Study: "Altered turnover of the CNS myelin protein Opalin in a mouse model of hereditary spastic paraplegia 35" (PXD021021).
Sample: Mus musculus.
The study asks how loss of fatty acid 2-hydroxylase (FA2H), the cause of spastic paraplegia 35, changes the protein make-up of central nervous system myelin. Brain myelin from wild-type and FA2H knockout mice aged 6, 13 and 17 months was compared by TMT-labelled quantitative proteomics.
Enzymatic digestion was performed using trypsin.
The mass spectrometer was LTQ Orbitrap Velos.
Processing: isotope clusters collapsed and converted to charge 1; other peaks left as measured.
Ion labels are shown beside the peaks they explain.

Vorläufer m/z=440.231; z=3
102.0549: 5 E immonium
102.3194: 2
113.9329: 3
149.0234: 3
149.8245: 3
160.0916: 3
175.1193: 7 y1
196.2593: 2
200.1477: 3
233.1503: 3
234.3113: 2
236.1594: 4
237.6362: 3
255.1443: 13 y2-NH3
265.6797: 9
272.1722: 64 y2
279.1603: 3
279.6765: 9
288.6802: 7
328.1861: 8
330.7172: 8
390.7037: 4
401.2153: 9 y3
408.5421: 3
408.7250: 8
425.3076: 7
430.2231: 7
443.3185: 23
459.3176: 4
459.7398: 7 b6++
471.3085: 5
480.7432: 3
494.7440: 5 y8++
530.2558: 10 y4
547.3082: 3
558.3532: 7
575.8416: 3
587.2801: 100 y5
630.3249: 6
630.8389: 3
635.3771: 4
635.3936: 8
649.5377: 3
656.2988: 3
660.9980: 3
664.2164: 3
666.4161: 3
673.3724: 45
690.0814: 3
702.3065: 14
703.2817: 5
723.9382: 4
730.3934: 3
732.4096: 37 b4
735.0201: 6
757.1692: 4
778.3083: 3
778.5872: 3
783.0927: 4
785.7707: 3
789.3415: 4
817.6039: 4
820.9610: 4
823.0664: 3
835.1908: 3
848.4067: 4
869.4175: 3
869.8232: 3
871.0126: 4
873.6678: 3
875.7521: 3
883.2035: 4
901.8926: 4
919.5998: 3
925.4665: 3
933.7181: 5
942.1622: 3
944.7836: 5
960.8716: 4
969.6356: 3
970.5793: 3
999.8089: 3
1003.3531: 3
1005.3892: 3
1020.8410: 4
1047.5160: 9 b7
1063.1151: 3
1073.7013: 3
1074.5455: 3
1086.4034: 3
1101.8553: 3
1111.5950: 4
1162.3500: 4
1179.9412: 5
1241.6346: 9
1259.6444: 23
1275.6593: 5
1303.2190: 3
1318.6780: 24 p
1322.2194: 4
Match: [+229.1629]-TK[+72.0211]SNGEEPR
How sure: 55%
Competing matches: anything else (45%)
Measured neutral mass: 1317.671 Da